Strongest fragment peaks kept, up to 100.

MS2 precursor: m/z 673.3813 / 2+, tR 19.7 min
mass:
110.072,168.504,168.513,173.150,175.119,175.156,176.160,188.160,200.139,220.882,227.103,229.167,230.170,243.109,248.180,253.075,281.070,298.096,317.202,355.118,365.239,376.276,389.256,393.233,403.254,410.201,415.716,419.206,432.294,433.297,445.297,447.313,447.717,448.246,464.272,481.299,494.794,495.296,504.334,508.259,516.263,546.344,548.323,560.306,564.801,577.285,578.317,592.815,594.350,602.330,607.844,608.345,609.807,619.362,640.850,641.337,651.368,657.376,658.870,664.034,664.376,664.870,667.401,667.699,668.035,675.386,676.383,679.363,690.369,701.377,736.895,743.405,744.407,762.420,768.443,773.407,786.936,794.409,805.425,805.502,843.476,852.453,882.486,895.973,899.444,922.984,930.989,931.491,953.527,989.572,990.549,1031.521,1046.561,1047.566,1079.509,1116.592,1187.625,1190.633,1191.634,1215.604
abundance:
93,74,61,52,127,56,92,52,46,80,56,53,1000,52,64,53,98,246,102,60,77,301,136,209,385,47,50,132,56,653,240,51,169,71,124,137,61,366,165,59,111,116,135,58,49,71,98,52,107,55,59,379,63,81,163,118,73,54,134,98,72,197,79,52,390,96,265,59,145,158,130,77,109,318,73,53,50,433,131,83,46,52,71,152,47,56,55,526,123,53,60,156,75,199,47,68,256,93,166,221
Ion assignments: intact tag at 230.17 | a1 at 365.24 | y1 at 376.28 | b1 at 393.23 | y2 at 447.31 | b2 at 464.27 | y3 at 504.33 | b3-H2O at 560.31 | b3 at 578.32 | a4 at 651.37 | precursor-H2O++ at 664.38 | precursor-NH3++ at 664.87 | y4 at 667.40 | b4 at 679.36 | y5 at 768.44 | y6 at 882.49 | b6 at 899.44 | y7 at 953.53
Sequence: [TMT6plex]-YANTYGAK[TMT6plex]
Estimated confidence: probable
PTMs: a TMT 6/10/11-plex tag on the N-terminus and a TMT 6/10/11-plex tag on K8
Precursor error: +2.7 ppm
Cleavages seen: 7 of 7
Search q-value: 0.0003

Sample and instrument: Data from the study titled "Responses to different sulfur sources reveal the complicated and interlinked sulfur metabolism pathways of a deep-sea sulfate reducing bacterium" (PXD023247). The sample comes from Oceanidesulfovibrio marinus. Sample details: run type: fraction series; strain: CS1; material: cells. Protease: trypsin. Instrument and fragmentation method: Q Exactive Plus, HCD.